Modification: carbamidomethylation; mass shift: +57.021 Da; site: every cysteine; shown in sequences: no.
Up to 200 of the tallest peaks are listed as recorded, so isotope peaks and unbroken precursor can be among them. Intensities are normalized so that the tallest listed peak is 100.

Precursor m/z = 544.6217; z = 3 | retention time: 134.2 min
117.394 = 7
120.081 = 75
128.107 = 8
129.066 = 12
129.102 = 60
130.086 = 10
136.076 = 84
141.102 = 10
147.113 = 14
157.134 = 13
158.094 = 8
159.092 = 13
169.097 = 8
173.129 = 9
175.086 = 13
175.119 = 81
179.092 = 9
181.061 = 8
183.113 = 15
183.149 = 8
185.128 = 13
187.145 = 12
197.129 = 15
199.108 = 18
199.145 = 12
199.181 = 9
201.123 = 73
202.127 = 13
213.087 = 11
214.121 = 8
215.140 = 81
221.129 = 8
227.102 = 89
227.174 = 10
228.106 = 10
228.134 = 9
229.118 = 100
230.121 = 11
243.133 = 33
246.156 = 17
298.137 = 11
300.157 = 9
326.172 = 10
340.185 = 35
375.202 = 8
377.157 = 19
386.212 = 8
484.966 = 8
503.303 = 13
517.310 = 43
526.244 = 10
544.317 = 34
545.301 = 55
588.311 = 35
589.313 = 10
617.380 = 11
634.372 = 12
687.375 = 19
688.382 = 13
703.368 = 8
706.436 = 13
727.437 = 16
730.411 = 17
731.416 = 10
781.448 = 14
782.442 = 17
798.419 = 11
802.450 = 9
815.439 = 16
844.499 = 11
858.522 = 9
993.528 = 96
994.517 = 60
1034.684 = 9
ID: LDAPELPDFSMLKR
Probability correct: 95%
Alternatives: none in contention
Modified residues: none | Elemental formula: C73H118N18O22S | Intensity explained: 32% | Bond coverage: 7 of 13 | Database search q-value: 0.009 | Order taken from the database: L1-D2, P4-E5, P7-D8, S10-K13
Ion assignments: 120.081 is immonium F, 158.094 is y1-NH3, 175.119 is y1, 201.123 is a2, 202.127 is a2 M+1, 229.118 is b2, 230.121 is b2 M+1, 300.157 is b3, 326.172 is int(LPD), 340.185 is int(PEL), 526.244 is b5, 634.372 is y5, 781.448 is y6, 993.528 is y8

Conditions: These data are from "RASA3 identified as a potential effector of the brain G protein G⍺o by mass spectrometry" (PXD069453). The sample was sourced from Mus musculus. Experimental condition: material: whole brain lysate immunoprecipitate; treatment: control IgG IP; extract: gel plug in-gel tryptic digest. The peptides come from proteins digested with trypsin. The peptide ions were fragmented by HCD; the mass spectrometer was Q Exactive Plus.